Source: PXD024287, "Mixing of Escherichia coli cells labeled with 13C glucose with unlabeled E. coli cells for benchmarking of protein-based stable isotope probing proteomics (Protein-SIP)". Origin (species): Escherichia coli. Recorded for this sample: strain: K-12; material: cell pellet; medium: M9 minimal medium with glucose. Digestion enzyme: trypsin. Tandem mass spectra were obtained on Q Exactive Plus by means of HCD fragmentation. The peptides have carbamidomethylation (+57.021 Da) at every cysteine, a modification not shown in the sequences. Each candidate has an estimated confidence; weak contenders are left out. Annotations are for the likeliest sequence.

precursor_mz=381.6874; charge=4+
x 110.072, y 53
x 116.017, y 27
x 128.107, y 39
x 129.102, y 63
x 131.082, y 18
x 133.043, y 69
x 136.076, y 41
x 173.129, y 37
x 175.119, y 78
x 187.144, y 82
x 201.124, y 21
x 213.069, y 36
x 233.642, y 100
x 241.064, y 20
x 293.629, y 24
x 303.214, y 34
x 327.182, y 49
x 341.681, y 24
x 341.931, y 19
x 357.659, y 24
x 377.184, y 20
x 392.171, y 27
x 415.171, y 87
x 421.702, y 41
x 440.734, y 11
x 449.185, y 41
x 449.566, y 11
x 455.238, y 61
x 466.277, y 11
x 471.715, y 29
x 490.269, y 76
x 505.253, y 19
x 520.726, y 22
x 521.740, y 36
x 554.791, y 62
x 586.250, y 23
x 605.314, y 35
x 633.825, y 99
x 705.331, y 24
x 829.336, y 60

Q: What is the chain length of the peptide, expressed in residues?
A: Residues: 12.

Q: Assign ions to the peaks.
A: a1 133.043 | immonium Y 136.076 | y1 175.119 | y3(2+) 233.642 | y2 303.214 | y7(3+) 327.182 | y11(4+) 341.681 | y11(4+)+i 341.931 | prec-H2O(4+) 377.184 | y6(2+) 440.734 | y11(3+) 455.238 | y3 466.277 | y7(2+) 490.269 | b9-H2O(2+) 520.726 | y8(2+) 554.791 | y9(2+) 605.314 | y10(2+) 633.825

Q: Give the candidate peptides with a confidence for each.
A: CPGTEVREEYKR
Estimated probability: 0.99